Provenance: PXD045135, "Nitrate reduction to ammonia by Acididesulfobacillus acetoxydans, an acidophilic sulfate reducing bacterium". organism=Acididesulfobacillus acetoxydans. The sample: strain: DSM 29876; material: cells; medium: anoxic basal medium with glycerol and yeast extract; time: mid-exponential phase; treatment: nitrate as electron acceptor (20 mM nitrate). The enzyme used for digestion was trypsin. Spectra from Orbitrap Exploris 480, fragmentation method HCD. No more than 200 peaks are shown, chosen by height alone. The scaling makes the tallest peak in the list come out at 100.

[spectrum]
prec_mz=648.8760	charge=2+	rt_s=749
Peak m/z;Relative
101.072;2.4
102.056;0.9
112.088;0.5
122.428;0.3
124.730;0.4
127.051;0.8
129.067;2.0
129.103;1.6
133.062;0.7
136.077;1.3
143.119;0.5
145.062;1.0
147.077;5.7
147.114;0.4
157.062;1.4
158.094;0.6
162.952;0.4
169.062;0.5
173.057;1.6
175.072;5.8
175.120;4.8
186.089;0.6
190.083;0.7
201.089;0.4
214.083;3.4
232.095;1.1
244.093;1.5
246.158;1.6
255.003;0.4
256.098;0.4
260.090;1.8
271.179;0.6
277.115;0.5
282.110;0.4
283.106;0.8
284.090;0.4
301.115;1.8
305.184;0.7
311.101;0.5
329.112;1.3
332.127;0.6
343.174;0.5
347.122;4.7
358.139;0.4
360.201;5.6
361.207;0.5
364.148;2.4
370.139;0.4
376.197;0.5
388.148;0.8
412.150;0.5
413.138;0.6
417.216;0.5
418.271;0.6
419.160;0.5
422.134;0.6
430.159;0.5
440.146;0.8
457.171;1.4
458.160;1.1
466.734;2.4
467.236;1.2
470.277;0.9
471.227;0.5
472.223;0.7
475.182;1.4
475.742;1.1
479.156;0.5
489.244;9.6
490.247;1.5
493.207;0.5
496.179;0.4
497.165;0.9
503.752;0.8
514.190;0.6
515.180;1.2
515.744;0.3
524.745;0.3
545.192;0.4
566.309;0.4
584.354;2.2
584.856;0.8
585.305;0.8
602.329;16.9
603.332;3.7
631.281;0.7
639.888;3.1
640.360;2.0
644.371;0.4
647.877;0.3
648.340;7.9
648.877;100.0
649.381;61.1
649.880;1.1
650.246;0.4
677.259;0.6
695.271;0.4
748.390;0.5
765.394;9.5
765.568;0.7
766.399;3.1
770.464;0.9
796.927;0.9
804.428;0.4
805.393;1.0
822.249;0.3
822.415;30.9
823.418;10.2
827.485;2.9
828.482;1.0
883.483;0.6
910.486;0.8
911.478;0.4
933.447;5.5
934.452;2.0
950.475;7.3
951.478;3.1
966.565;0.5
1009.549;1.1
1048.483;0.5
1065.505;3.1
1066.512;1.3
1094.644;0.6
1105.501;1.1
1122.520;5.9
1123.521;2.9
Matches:
- EALRGPGSAAVIR	99%
Mods: none | Molecular formula: C55H97N19O17 | Theoretical neutral mass: 1295.7310 Da | Error: +5.0 ppm | Taxon: Acididesulfobacillus acetoxydans | Observed mass: 1295.737 Da | Order taken from the database: L3-R4, P6-A10
Ion assignments:
ion	m/z
a1	102.056
imm(R-NH3)	112.088
y1-NH3	158.094
y1	175.120
b2	201.089
y2-NH3	271.179
b8-NH3++	376.197
b4	470.277
y12++	584.354
y12++ isotope	584.856
parent-NH3++	640.360
parent++	648.877
parent++ isotope	649.381
parent++ 2nd isotope	649.880
y8	770.464
b9-NH3	822.415
b9-NH3 isotope	823.418
y9	827.485
y9 isotope	828.482
b10	910.486
y10-NH3	966.565
b11	1009.549
Likely interfering peptide: SSGDQGYLENAR, charge 2, m/z 648.80; its peaks: b2 175.072, b3 232.095, y2 246.158, b4 347.122, y3 360.201, b5 475.182, y4 489.244, y5 602.329, b7 695.271, y6 765.394, y8 950.475, y9 1065.505